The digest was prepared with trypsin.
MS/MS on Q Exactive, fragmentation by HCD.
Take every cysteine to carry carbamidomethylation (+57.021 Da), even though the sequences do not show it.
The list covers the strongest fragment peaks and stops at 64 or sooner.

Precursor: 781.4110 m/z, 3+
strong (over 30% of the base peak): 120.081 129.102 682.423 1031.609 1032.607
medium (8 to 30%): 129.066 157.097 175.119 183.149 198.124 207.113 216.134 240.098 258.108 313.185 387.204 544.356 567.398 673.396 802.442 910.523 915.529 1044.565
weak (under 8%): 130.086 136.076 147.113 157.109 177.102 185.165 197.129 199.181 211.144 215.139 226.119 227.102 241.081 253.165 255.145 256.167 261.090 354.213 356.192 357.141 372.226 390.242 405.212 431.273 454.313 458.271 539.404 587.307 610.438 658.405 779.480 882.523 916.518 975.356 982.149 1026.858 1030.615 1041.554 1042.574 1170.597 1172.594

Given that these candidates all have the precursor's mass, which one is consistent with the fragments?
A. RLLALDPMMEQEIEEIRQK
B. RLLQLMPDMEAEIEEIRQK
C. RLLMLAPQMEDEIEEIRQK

Option: A; peptide: RLLALDPMMEQEIEEIRQK. How many b and y ions does each candidate match? 16 for A, 9 for B and 8 for C.

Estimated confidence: firm
Interpreted peaks: y1-H2O+ 129.102 | y1-NH3+ 130.086 | y1+ 147.113 | b2-NH3+ 253.165 | b7++ 390.242 | y3+ 431.273 | b4+ 454.313 | y7++ 458.271 | a5+ 539.404 | y4+ 544.356 | b5+ 567.398 | y5+ 673.396 | b6+ 682.423 | b7+ 779.480 | y6+ 802.442 | a8+ 882.523 | b8+ 910.523 | y7+ 915.529 | b9+ 1041.554 | y8+ 1044.565 | b10+ 1170.597